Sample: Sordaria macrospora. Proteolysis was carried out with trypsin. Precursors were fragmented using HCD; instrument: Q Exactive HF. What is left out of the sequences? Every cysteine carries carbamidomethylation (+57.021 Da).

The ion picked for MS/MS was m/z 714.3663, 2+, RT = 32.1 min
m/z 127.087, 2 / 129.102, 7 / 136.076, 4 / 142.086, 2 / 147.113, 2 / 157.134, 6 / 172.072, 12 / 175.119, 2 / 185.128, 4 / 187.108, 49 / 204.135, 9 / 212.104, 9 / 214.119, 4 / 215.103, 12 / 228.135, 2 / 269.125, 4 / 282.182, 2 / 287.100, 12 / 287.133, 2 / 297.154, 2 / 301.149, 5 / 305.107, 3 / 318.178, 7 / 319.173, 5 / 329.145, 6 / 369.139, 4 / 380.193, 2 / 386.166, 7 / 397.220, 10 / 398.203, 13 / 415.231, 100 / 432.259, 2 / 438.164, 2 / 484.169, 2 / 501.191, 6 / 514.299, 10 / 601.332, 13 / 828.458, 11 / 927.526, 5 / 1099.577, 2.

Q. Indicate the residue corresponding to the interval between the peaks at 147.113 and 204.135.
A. The spacing of 57.022 matches glycine (G), whose residue mass is 57.021.

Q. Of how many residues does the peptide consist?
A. 14 residues in total.

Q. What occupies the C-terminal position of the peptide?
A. Lysine, written K.

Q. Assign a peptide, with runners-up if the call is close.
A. DVNGDVNLSVPNGK
Confidence: 0.99

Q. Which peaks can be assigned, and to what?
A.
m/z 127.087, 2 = ? / 129.102, 7 = y1-H2O / 136.076, 4 = ? / 142.086, 2 = ? / 147.113, 2 = y1 / 157.134, 6 = ? / 172.072, 12 = internal NG / 175.119, 2 = ? / 185.128, 4 = ? / 187.108, 49 = a2 / 204.135, 9 = y2 / 212.104, 9 = internal PN / 214.119, 4 = internal VN / 215.103, 12 = b2 / 228.135, 2 = internal NL / 269.125, 4 = internal PNG / 282.182, 2 = ? / 287.100, 12 = internal NGD / 287.133, 2 = ? / 297.154, 2 = ? / 301.149, 5 = a3 / 305.107, 3 = ? / 318.178, 7 = y3 / 319.173, 5 = ? / 329.145, 6 = b3 / 369.139, 4 = b4-NH3 / 380.193, 2 = ? / 386.166, 7 = b4 / 397.220, 10 = y4-H2O / 398.203, 13 = y4-NH3 / 415.231, 100 = y4 / 432.259, 2 = ? / 438.164, 2 = ? / 484.169, 2 = b5-NH3 / 501.191, 6 = b5 / 514.299, 10 = y5 / 601.332, 13 = y6 / 828.458, 11 = y8 / 927.526, 5 = y9 / 1099.577, 2 = y11.

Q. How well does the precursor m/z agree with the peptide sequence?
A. The m/z should be 714.3599 in theory, so the error is +9.0 ppm.

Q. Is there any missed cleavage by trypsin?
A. None present.